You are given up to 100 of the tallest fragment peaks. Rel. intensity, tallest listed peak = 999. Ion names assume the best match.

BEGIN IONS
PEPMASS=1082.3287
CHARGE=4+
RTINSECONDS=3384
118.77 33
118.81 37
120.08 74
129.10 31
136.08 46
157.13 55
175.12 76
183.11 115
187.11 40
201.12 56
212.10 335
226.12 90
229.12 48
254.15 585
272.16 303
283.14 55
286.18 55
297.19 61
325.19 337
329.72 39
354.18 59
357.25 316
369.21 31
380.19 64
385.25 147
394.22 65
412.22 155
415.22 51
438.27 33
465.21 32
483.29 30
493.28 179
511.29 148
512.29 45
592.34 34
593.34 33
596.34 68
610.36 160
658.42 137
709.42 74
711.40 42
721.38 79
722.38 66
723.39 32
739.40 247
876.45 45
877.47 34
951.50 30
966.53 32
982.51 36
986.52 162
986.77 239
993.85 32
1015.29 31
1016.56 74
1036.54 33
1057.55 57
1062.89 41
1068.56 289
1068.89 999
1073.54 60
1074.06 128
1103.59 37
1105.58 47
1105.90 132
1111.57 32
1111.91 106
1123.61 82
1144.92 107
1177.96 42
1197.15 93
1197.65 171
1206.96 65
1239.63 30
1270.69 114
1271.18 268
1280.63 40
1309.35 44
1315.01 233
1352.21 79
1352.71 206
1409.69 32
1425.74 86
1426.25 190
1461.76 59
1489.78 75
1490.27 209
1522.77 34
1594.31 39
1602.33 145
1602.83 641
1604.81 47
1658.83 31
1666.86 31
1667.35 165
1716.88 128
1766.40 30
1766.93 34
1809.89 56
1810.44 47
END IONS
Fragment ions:
175.12 → y1 +R
658.42 → y5
329.72 → y5(2+)
876.45 → y7 +CD
1103.59 → y9 +NL
1016.56 → y18(2+)
1074.06 → y19(2+) +D
1123.61 → y20(2+) +V
1197.15 → y21(2+) +F
1270.69 → y22(2+) +F
1352.21 → y23(2+) +Y
1425.74 → y24(2+) +F
1489.78 → y26(2+) +GA
1602.33 → y28(2+) +PQ
1068.56 → y28(3+)
1666.86 → y29(2+) +E
1111.57 → y29(3+)
201.12 → b2 +LS
272.16 → b3 +A
385.25 → b4 +I
596.34 → b6 +PN
709.42 → b7 +I
1461.76 → b27(2+)
183.11 → b2-H2O
254.15 → b3-H2O
357.25 → a4
283.14 → internal PQG
286.18 → internal SVV
325.19 → internal IPN
354.18 → internal PQGA
369.21 → internal SAIP
412.22 → internal PNIS
415.22 → internal SVVE
438.27 → internal IPNI
511.29 → internal PNISV
610.36 → internal PNISVV
120.08 → immonium F
136.08 → immonium Y
1068.89 → y28(3+) iso1
1111.91 → y29(3+) iso1
1197.65 → y21(2+) iso1
1352.71 → y23(2+) iso1
1426.25 → y24(2+) iso1
1490.27 → y26(2+) iso1
Top candidate: LSAIPNISVVEPQGAFYFFVDTSRLGLTSLNLCDKLLER
Reliability: very strong
Modifications: none
Formula: C197H313N49O58S
Theoretical neutral mass: 4325.2770 Da
Mass error: +2.0 ppm
Explained intensity: 57%
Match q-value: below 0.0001
Protein match: Aminotransferase (Amuc_1589, B2ULM2)
Position in protein: 308-346
Species: Akkermansia muciniphila

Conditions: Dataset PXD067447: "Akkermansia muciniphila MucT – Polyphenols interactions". Species sampled: Akkermansia muciniphila ATCC BAA-835. The digest was prepared with trypsin. Mass spectrometer Orbitrap Exploris 480, fragmentation HCD.